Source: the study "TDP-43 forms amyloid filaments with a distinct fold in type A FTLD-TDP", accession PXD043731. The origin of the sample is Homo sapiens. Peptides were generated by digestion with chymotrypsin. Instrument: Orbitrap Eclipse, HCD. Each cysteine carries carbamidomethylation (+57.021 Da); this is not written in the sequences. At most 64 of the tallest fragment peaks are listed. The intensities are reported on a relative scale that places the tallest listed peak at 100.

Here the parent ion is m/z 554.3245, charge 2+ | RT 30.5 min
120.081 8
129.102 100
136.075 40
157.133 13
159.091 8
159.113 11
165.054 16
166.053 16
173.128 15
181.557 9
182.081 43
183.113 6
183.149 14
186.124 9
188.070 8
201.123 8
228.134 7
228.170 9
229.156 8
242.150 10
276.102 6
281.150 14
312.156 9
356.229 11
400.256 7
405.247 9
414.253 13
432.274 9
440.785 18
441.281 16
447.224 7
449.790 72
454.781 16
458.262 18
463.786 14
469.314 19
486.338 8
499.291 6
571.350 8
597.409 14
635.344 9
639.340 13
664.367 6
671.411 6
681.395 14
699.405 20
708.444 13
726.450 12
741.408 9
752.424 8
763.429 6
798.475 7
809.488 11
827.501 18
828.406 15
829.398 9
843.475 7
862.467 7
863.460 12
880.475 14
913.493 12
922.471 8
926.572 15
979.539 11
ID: KVQLKETVY (confidence 0.99)
Chemical formula: C51H86N12O15
Explained intensity: 39%
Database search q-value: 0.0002
Protein match: SH2/SH3 adapter protein NCK1 (NCK1, P16333)
Location: 331-339
Precursor neutral mass: 1106.634 Da
Annotation: 182.081: y1, 281.150: y2, 639.340: y5, 752.424: y6, 880.475: y7, 979.539: y8, 228.170: b2, 356.229: b3, 469.314: b4, 597.409: b5, 726.450: b6, 827.501: b7, 414.253: b7(2+), 926.572: b8, 463.786: b8(2+), 862.467: y7-H2O, 863.460: y7-NH3, 708.444: b6-H2O, 809.488: b7-H2O, 405.247: b7-H2O(2+), 454.781: b8-H2O(2+), 458.262: int KETV, 499.291: int QLKE, 136.075: imm(Y)